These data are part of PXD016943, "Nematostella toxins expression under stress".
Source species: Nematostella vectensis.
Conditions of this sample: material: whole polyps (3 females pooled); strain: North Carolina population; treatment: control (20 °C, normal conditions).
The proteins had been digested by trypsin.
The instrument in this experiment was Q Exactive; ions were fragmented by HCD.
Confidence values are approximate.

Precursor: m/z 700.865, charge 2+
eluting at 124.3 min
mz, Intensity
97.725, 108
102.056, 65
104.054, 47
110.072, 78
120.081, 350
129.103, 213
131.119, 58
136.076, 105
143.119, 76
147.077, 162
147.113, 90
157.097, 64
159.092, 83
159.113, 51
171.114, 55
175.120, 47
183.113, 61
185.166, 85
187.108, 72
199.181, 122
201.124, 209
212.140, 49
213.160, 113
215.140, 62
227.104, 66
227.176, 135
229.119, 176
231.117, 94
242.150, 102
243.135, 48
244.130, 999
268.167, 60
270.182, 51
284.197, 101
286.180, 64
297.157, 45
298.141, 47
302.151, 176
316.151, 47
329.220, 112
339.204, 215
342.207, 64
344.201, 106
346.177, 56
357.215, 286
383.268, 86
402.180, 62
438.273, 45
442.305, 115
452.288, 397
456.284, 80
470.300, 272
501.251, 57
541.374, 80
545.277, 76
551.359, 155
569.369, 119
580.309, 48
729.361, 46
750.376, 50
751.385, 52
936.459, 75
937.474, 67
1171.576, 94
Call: GAC[+57.0215]VLEVVESIPQ
Reliability: 0.80
Labelled peaks:
y1+	147.077
y2+	244.130
y3+	357.215
b5+	501.251
b7+	729.361
y2-NH3+	227.104
y3-H2O+	339.204
int VES-H2O	298.141
int VES	316.151
Imm-E	102.056